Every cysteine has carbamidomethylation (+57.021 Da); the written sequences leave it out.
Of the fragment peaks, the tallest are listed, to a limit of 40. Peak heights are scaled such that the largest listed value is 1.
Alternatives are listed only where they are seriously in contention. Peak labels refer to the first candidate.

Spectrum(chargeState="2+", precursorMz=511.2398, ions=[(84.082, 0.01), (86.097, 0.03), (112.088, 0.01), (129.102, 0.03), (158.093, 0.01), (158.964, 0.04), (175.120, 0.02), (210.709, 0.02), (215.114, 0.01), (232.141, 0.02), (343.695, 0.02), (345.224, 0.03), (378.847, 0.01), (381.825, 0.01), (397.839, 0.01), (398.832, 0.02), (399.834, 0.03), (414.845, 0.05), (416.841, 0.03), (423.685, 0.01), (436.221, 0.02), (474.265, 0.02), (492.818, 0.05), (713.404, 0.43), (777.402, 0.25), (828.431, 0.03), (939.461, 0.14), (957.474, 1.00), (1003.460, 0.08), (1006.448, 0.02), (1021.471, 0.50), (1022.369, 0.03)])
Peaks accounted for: {"175.120": "y1", "232.141": "y2", "345.224": "y3", "474.265": "y4", "777.402": "y6", "158.093": "y1-NH3", "215.114": "y2-NH3", "713.404": "y6-CH4SO", "828.431": "y7-CH4SO", "1021.471": "prec", "86.097": "imm(L/I)", "112.088": "imm(R-NH3)"}
Potential peptides: {"EDM(ox)RELGR": 0.90}
Calculated monoisotopic mass: 1020.4658 Da | Matched intensity: 46% | Bonds covered: 5 of 7 | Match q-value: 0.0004 | Precursor neutral mass: 1020.465 Da

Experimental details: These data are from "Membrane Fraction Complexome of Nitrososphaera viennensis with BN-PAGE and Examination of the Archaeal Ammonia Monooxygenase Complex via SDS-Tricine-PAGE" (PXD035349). The sample is from Nitrososphaera viennensis EN76. Protease used: trypsin. Note that the instrument was Q Exactive HF. Fragments with a clear isotope pattern were recalculated as singly charged ions.